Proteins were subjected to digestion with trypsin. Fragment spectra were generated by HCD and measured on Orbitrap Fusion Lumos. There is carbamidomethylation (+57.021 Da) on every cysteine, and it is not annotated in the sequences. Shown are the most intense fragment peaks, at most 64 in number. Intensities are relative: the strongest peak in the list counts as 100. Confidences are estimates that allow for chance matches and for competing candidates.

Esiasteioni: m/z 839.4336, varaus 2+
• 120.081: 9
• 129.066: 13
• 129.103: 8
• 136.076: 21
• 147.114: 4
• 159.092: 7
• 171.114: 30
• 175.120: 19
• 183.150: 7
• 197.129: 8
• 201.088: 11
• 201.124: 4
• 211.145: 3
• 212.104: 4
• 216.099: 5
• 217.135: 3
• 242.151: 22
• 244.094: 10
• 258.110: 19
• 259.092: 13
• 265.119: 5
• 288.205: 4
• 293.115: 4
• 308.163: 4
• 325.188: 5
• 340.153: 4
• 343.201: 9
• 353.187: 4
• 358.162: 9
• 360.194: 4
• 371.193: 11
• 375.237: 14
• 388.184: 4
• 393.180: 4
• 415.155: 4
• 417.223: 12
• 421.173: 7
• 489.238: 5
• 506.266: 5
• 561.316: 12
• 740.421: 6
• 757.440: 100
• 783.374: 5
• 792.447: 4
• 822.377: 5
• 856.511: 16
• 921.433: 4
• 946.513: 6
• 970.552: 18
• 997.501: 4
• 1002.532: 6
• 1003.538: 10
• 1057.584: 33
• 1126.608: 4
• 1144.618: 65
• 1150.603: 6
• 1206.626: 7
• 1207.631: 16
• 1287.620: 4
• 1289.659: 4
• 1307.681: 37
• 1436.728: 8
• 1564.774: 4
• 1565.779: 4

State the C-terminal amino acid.
The residue is arginine (R).

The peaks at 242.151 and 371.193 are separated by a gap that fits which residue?
The gap equals 129.042 and corresponds to glutamate (E), which has a residue mass of 129.043.

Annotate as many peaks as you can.
175.120: y1
288.205: y2
375.237: y3
561.316: y4
757.440: y6
856.511: y7
970.552: y8
1057.584: y9
1144.618: y10
1307.681: y11
1436.728: y12
1564.774: y14
171.114: b2
242.151: b3
371.193: b4
921.433: b9
1126.608: y10-H2O
1289.659: y11-H2O
353.187: b4-H2O
343.201: a4
129.066: internal GA
197.129: internal VP
201.088: internal AE
201.124: internal SL
258.110: internal GAE
265.119: internal EY-CO
293.115: internal EY
388.184: internal SSNV
421.173: internal GAEY
136.076: Y immonium
159.092: W immonium
1565.779: y14 iso1

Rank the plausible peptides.
IGAEYSSNVPVWSLR
Conf.: near certain

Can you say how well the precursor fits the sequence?
Computed m/z 839.4334, giving +0.3 ppm error.

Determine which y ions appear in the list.
y1, y2, y3, y4, y6, y7, y8, y9, y10, y11, y12 and y14.

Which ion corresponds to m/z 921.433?
m/z 921.433 represents b9, namely the first 9 residues (IGAEYSSNV), charge 1+.